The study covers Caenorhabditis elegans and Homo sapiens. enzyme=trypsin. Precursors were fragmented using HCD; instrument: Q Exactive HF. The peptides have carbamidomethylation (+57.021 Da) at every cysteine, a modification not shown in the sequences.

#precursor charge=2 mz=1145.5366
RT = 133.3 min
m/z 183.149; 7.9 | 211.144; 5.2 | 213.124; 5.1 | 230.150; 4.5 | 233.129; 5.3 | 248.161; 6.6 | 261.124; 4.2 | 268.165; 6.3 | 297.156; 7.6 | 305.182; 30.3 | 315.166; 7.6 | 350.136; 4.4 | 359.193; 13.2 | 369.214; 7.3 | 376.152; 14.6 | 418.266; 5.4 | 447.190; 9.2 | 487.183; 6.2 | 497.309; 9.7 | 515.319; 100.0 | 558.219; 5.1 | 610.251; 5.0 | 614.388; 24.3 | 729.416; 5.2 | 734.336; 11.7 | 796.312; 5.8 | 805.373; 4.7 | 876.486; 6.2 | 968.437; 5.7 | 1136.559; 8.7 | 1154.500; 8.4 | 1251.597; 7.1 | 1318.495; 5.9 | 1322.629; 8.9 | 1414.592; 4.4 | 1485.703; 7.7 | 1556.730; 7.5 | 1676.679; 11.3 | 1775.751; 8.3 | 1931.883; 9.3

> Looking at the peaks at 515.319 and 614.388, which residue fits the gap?
The match is valine (V): gap 99.069, residue mass 99.068.

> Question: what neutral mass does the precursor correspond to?
Neutral mass: 2289.059 Da; formula: (m/z − 1.00728) × 2.

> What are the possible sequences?
KTEPYDAYADMEFDVPIGTK
How sure: confident, 99%
Lower-ranked matches: -

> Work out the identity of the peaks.
internal PI-CO = 183.15, internal PI = 211.14, b2-NH3 = 213.12, b2 = 230.15, internal PY-CO = 233.13, y2 = 248.16, internal PY = 261.12, internal PIG = 268.17, y3 = 305.18, internal YDA = 350.14, b3 = 359.19, internal PIGT = 369.21, internal PYD = 376.15, y4 = 418.27, internal PYDA = 447.19, y5-H2O = 497.31, y5 = 515.32, internal PYDAY = 610.25, y6 = 614.39, y7 = 729.42, b6 = 734.34, b7 = 805.37, y8 = 876.49, b8 = 968.44, y10 = 1136.56, b10 = 1154.50, y11 = 1251.60, y12 = 1322.63, b12 = 1414.59, y13 = 1485.70, y14 = 1556.73, b14 = 1676.68, b15 = 1775.75, y17 = 1931.88

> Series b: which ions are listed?
b2, b3, b6, b7, b8, b10, b12, b14 and b15.